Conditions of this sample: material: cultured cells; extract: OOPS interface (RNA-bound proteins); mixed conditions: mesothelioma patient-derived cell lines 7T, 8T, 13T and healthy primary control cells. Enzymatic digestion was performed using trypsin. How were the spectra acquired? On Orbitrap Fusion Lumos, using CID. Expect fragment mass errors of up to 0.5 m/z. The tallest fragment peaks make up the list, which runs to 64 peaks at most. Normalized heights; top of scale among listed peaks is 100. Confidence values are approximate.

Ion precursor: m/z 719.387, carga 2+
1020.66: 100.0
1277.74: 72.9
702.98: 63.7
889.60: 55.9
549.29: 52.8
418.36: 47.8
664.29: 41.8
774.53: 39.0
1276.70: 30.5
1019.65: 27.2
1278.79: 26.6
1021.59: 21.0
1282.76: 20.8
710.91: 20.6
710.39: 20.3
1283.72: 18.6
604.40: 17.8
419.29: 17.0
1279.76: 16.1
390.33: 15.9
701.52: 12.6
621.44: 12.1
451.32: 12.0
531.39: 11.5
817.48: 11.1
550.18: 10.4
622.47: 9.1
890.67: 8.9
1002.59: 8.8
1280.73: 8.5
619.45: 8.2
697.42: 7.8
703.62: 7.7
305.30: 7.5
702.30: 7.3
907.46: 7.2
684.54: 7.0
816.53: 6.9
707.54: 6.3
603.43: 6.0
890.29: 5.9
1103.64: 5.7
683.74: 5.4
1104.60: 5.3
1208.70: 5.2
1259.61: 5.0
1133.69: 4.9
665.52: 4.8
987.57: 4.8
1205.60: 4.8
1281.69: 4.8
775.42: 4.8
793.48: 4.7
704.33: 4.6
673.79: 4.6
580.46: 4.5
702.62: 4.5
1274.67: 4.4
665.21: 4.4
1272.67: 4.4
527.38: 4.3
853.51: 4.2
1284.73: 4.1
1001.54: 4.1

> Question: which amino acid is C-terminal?
R, that is, arginine.

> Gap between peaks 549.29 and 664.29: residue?
Gap of 115.00 observed, consistent with residue mass 115.03 for aspartate (D).

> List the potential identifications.
[TMTpro]-ILQDDLTC[Carbamidomethyl]R (prob. 99%)

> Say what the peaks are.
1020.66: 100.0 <y8>
1277.74: 72.9 <unassigned>
702.98: 63.7 <unassigned>
889.60: 55.9 <b5>
549.29: 52.8 <y4>
418.36: 47.8 <b1>
664.29: 41.8 <y5>
774.53: 39.0 <b4>
1276.70: 30.5 <unassigned>
1019.65: 27.2 <unassigned>
1278.79: 26.6 <unassigned>
1021.59: 21.0 <y8+i>
1282.76: 20.8 <unassigned>
710.91: 20.6 <unassigned>
710.39: 20.3 <precursor-H2O^2>
1283.72: 18.6 <unassigned>
604.40: 17.8 <unassigned>
419.29: 17.0 <b1+i>
1279.76: 16.1 <unassigned>
390.33: 15.9 <a1 or y6^2>
701.52: 12.6 <unassigned>
621.44: 12.1 <unassigned>
451.32: 12.0 <unassigned>
531.39: 11.5 <b2>
817.48: 11.1 <unassigned>
550.18: 10.4 <y4+i>
622.47: 9.1 <unassigned>
890.67: 8.9 <unassigned>
1002.59: 8.8 <b6>
1280.73: 8.5 <unassigned>
619.45: 8.2 <unassigned>
697.42: 7.8 <unassigned>
703.62: 7.7 <unassigned>
305.30: 7.5 <unassigned>
702.30: 7.3 <unassigned>
907.46: 7.2 <y7>
684.54: 7.0 <unassigned>
816.53: 6.9 <unassigned>
707.54: 6.3 <unassigned>
603.43: 6.0 <unassigned>
890.29: 5.9 <unassigned>
1103.64: 5.7 <b7>
683.74: 5.4 <unassigned>
1104.60: 5.3 <unassigned>
1208.70: 5.2 <unassigned>
1259.61: 5.0 <unassigned>
1133.69: 4.9 <unassigned>
665.52: 4.8 <unassigned>
987.57: 4.8 <unassigned>
1205.60: 4.8 <unassigned>
1281.69: 4.8 <unassigned>
775.42: 4.8 <b4+i>
793.48: 4.7 <unassigned>
704.33: 4.6 <unassigned>
673.79: 4.6 <unassigned>
580.46: 4.5 <unassigned>
702.62: 4.5 <unassigned>
1274.67: 4.4 <unassigned>
665.21: 4.4 <y5+i>
1272.67: 4.4 <unassigned>
527.38: 4.3 <unassigned>
853.51: 4.2 <unassigned>
1284.73: 4.1 <unassigned>
1001.54: 4.1 <unassigned>